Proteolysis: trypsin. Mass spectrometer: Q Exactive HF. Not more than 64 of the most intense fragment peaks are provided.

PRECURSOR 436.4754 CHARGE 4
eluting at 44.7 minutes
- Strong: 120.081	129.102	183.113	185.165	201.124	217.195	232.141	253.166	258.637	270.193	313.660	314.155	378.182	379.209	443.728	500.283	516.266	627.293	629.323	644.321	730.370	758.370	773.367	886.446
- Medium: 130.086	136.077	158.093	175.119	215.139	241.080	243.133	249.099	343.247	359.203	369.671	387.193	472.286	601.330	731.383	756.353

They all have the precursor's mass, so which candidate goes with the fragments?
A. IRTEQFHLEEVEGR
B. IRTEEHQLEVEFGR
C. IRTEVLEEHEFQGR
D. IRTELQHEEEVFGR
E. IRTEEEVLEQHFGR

E - IRTEEEVLEQHFGR.

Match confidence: 99%
Peak annotations: y_4+ = 516.27 | b_6+ = 758.37 | y_3+ = 379.21 | b_5+ = 629.32 | b_4+ = 500.28 | y_6+ = 773.37 | b_2-NH3+ = 253.17 | y_5+ = 644.32 | y_7++ = 443.73 | a_6+ = 730.37 | y_6-H2O++ = 378.18 | y_2+ = 232.14 | F immonium = 120.08 | y_5-NH3+ = 627.29 | y_5-NH3++ = 314.16 | y_7+ = 886.45 | y_4++ = 258.64 | b_2+ = 270.19 | a_5+ = 601.33 | y_1+ = 175.12 | int LE-CO = 215.14 | y_6++ = 387.19 | int LE = 243.13 | a_4+ = 472.29 | y_1-NH3+ = 158.09 | a_3+ = 343.25